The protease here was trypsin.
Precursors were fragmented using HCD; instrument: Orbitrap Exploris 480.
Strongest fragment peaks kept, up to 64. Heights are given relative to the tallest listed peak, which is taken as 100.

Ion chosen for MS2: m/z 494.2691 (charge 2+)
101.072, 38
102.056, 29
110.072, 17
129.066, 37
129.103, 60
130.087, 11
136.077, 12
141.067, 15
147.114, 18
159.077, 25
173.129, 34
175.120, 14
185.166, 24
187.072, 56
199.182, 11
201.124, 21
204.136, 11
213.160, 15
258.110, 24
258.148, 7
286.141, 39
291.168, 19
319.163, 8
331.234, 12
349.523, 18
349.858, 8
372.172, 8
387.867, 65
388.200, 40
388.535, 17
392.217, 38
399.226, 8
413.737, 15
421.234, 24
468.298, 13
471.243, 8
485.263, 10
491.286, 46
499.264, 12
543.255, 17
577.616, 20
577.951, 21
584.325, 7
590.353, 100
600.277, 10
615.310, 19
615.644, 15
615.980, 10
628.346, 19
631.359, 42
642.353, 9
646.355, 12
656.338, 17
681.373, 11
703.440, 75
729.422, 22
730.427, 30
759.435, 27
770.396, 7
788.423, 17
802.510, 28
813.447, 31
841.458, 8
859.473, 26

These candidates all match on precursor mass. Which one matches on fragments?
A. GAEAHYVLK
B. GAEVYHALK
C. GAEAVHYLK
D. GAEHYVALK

Chosen: B (GAEVYHALK). b and y ions with a match: 5 for A, 8 for B, 5 for C and 6 for D.

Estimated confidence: firm, 99%
Fragment matches:
a2 101.072
Imm-E 102.056
Imm-H 110.072
b2 129.066
y1-18 129.103
y1-17 130.087
Imm-Y 136.077
y1 147.114
b3 258.110
y3 331.234
internal YHA 372.172
y7-18(2+) 421.234
y4 468.298
parent-18(2+) 485.263
y5 631.359
y6 730.427
y7-18 841.458
y7 859.473